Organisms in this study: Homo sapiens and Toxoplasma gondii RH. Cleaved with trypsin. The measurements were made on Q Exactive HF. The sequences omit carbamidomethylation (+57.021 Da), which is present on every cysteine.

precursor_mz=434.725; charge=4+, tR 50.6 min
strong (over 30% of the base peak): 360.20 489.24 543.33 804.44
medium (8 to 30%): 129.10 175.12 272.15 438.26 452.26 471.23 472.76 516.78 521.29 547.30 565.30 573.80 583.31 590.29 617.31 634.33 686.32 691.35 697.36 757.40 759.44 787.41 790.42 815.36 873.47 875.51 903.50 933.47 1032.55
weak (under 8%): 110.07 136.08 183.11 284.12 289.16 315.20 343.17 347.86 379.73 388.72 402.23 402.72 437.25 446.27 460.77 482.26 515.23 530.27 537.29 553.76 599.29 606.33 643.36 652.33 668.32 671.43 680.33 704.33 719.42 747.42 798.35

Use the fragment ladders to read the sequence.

The precursor ion (m/z 434.725, charge 4+) has a neutral mass of 1734.871 Da.

y ladder as read from the C-terminus, with water plus a proton (19.018) as the base:
y1 175.12: +156.10 = R
y2 289.16: +114.04 = N
y3 360.20: +71.04 = A
y4 489.24: +129.04 = E
y5 590.29: +101.05 = T
y6 704.33: +114.04 = N
From the last y ion to the intact peptide (MH+): 1031.55 = an open gap

Stepping through the b ions from the N-terminus, beginning from a proton (1.007):
b ion 547.30: +546.29 = an open gap
b ion 634.33: +87.03 = S
b ion 747.42: +113.09 = L/I
b ion 804.44: +57.02 = G
b ion 903.50: +99.06 = V
b ion 1032.55: +129.05 = E

That gives (546.29 Da)SLGVENTEANR; these steps do not settle the rest. L stands for leucine or isoleucine, which have the same mass.

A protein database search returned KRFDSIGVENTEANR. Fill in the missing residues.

The gap of 546.29 is KRFD, calculated 546.291.
Calculated mass 1734.865 Da; observed 1734.871 Da.

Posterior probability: 99%
Fragment annotation: y(1)+ 175.12, y(2)+ 289.16, y(3)-NH3+ 343.17, y(3)+ 360.20, b(7)++ 402.72, b(8)++ 452.26, y(4)-H2O+ 471.23, y(4)+ 489.24, b(9)++ 516.78, b(4)-NH3+ 530.27, b(4)+ 547.30, b(10)++ 573.80, y(5)+ 590.29, b(5)-NH3+ 617.31, b(5)+ 634.33, b(12)-NH3++ 680.33, y(6)-H2O+ 686.32, y(6)+ 704.33, a(6)+ 719.42, b(6)+ 747.42, b(7)-NH3+ 787.41, b(7)+ 804.44, y(7)-H2O+ 815.36, a(8)+ 875.51, b(8)+ 903.50, b(9)+ 1032.55